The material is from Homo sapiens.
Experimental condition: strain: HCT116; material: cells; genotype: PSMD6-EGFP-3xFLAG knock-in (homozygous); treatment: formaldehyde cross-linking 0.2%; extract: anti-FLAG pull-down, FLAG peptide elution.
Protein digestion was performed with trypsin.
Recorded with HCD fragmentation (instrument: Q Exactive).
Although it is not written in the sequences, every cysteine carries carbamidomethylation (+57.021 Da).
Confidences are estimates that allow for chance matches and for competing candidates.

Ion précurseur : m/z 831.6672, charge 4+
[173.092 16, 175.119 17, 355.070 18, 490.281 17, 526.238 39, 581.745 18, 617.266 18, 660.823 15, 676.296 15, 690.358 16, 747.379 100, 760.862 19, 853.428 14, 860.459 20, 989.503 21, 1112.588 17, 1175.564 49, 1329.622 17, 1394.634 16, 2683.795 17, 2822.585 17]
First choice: EAPADM(ox)GAHQGVAVLGIALIAM(ox)GEEIGAEMALR
ID confidence: very likely
Elemental formula: C141H235N39O47S3
Theoretical neutral mass: 3322.6360 Da
Mass error: +1.1 ppm
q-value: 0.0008
From protein: 26S proteasome non-ATPase regulatory subunit 2 (PSMD2, Q13200)
Protein positions: 641-673
Matched peaks: y7 (747.379); y11 (1175.564); y9 (989.503); y8 (860.459); b16++ (760.862); b13-H2O++ (617.266); b12-H2O++ (581.745); y4 (490.281); y1 (175.119); a2 (173.092); y6 (690.358)